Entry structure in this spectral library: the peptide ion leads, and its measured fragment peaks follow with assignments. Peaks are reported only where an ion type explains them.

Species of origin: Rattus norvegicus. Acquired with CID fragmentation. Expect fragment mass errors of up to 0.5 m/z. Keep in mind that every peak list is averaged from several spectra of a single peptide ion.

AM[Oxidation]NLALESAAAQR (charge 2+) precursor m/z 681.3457
303.30	24	y2+
333.20	14	b3+
374.20	56	y3+
418.20	17	a4+
445.40	77	y4+
500.20	24	b5-NH3+
516.40	55	y5+
603.30	87	y6+
604.40	33	y6+ isotope
630.20	42	b6+
631.30	21	b6+ isotope
732.40	87	y7+
733.40	36	y7+ isotope
742.40	27	b7-NH3+
845.40	87	y8+
899.50	17	b9-H2O+ or y9-NH3+
916.50	100	y9+
988.40	23	b10+
1059.40	14	b11+
1143.60	18	y11+
Certainty: confident

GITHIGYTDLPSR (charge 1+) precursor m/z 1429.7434
472.30	83	y4+
473.30	4	y4+ isotope
742.40	8	b7+
825.40	3	b8-H2O+
940.30	11	b9-H2O+
958.30	28	b9+
1053.60	18	b10-H2O+
1071.50	66	b10+
1072.60	8	b10+ isotope
1158.40	11	y10+
1255.40	10	b12+
1411.60	100	parent-H2O+
Certainty: confident